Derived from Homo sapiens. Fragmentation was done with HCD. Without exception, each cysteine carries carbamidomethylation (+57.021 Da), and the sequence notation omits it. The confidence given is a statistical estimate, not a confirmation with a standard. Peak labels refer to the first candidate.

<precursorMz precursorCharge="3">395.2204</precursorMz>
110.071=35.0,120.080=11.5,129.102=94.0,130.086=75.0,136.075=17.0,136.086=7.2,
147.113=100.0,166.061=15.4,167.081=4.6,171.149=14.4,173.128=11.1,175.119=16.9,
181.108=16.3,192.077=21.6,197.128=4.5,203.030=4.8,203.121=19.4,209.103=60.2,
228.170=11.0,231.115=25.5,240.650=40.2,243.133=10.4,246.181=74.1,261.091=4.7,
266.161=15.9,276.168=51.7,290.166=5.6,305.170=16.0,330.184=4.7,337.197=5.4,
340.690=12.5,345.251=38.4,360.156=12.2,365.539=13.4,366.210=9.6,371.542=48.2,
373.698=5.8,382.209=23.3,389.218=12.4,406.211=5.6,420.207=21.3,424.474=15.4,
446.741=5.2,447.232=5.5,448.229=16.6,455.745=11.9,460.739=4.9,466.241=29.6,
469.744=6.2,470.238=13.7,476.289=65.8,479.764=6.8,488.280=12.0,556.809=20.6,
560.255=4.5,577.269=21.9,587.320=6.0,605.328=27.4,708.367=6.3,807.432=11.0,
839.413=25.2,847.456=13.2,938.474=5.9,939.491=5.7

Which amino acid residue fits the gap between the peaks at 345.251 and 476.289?
They sit 131.038 apart, and that matches methionine (M) (residue mass 131.040).

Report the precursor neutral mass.
The value is 1182.639 Da, the product of (m/z − 1.00728) and 3.

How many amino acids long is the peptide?
10 residues in total.

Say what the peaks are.
y1 +K at 147.113; y2 +V at 246.181; y3 +V at 345.251; y3^2 at 173.128; y4 +M at 476.289; y5 +E at 605.328; y7 +EL at 847.456; y8^2 +K at 488.280; y9^2 +H at 556.809; y9^3 at 371.542; b2 +AH at 209.103; b3 +K at 337.197; b4 +E at 466.241; b5^2 +L at 290.166; b6 +E at 708.367; b7 +M at 839.413; b7^2 at 420.207; b8 +V at 938.474; b8^2 at 469.744; y1-H2O at 129.102; y1-NH3 at 130.086; y2-H2O at 228.170; y5-H2O at 587.320; y8-NH3^2 at 479.764; b4-H2O at 448.229; b8-H2O^2 at 460.739; a2 at 181.108; precursor-H2O^3 at 389.218; int MV-CO at 203.121; int MV at 231.115; int EL at 243.133; int EM at 261.091; int HK at 266.161; int MVV at 330.184; int EMV at 360.156; immonium H at 110.071

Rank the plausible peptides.
AHKELEMVVK [confident]